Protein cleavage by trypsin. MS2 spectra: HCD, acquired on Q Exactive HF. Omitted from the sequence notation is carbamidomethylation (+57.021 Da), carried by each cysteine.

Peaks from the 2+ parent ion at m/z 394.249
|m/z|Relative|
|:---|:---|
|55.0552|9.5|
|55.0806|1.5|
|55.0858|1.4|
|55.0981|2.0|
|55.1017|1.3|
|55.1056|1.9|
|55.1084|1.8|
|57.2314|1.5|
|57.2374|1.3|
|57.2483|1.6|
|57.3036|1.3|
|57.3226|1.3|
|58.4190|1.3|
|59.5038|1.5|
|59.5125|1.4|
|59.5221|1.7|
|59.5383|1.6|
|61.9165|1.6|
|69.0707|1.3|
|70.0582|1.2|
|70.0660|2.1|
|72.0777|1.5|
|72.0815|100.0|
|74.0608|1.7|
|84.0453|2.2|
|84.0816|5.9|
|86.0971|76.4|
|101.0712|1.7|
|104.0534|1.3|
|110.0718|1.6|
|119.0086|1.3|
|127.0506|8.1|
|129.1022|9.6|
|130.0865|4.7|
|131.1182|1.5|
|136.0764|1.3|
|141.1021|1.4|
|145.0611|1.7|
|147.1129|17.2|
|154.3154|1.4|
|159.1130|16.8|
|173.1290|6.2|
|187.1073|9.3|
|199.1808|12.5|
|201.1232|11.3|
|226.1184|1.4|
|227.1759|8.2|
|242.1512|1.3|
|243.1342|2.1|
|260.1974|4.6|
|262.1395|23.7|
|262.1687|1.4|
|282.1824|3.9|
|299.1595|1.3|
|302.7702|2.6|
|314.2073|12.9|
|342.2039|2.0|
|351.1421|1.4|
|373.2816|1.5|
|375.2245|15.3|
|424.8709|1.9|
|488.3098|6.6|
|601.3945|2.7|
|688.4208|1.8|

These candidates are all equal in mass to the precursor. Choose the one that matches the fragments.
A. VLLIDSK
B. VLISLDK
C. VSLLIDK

C fits best.

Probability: 99%
Labelled peaks: 72.08 -> Imm-V, 84.08 -> Imm-K-NH3, 86.10 -> Imm-L/I, 129.10 -> y1-H2O, 130.09 -> y1-NH3, 147.11 -> y1, 159.11 -> a2, 173.13 -> int. SL-CO, 187.11 -> b2, 199.18 -> int. LL-CO, 201.12 -> int. SL, 227.18 -> int. LL, 262.14 -> y2, 282.18 -> b3-H2O, 314.21 -> int. SLL, 342.20 -> int. LID, 375.22 -> y3, 488.31 -> y4, 601.39 -> y5, 688.42 -> y6